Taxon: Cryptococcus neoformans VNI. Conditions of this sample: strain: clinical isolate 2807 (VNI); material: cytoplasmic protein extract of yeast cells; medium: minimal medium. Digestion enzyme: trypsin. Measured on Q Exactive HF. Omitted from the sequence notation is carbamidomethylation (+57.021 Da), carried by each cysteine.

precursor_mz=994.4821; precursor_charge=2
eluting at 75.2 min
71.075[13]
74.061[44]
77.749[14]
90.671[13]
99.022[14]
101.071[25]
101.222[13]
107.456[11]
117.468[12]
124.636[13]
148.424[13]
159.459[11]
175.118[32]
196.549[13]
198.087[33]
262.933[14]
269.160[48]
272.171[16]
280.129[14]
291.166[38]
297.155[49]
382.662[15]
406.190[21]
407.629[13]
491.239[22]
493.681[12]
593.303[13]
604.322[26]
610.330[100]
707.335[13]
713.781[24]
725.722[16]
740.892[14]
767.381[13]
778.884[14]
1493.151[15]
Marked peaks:
y3 +GSK: 291.17
y4 +D: 406.19
y7 +VMA: 707.34
b5: 610.33
b5-NH3: 593.30
a1: 101.07
immonium T: 74.06
Best hit: QRPLDPTPFNDVMADGSK
Confidence: 60%
Could also be: nothing close